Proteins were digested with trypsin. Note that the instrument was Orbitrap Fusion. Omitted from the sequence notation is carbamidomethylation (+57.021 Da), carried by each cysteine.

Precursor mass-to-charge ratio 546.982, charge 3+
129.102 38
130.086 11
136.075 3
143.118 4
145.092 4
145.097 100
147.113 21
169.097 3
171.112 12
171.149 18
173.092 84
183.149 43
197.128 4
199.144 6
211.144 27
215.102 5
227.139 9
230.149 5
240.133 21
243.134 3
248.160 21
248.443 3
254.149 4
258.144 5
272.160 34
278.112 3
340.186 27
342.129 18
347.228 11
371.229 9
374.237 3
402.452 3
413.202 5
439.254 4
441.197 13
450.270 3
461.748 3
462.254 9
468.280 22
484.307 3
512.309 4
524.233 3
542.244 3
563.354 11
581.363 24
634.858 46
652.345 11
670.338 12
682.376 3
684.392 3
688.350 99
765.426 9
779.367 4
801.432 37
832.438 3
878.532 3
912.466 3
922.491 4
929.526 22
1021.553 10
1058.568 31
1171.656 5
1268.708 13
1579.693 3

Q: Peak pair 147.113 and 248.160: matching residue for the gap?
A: The two peaks differ by 101.047; this matches threonine (T), residue mass 101.048.

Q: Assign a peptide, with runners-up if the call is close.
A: TAVVPLEKLPEDVTK
Posterior probability: 99%

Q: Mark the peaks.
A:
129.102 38 y1-H2O
130.086 11 y1-NH3
136.075 3 ?
143.118 4 int. AV-CO
145.092 4 ?
145.097 100 a2
147.113 21 y1
169.097 3 ?
171.112 12 int. AV
171.149 18 int. VV-CO
173.092 84 b2
183.149 43 int. PL-CO
197.128 4 int. VP
199.144 6 int. VV
211.144 27 int. PL
215.102 5 int. DV
227.139 9 ?
230.149 5 y2-H2O
240.133 21 int. EK-H2O
243.134 3 int. LE
248.160 21 y2
248.443 3 ?
254.149 4 b3-H2O
258.144 5 int. EK
272.160 34 b3
278.112 3 ?
340.186 27 int. PLE
342.129 18 int. PED
347.228 11 y3
371.229 9 b4
374.237 3 ?
402.452 3 ?
413.202 5 ?
439.254 4 int. VPLE
441.197 13 int. PEDV
450.270 3 b5-H2O
461.748 3 ?
462.254 9 y4
468.280 22 b5
484.307 3 ?
512.309 4 ?
524.233 3 ?
542.244 3 int. PEDVT
563.354 11 b6-H2O
581.363 24 b6
634.858 46 y11 2+
652.345 11 ?
670.338 12 y6-H2O
682.376 3 ?
684.392 3 y12 2+
688.350 99 y6
765.426 9 ?
779.367 4 ?
801.432 37 y7
832.438 3 ?
878.532 3 ?
912.466 3 ?
922.491 4 ?
929.526 22 y8
1021.553 10 ?
1058.568 31 y9
1171.656 5 y10
1268.708 13 y11
1579.693 3 ?

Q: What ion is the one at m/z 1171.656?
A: The identity of the m/z 1171.656 peak is y10: the last 10 residues (LEKLPEDVTK), charge 1+.

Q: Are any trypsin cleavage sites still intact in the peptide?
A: The enzyme failed to cut after K8, giving a count of 1.

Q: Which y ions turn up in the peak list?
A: y1, y2, y3, y4, y6, y7, y8, y9, y10, y11 and y12.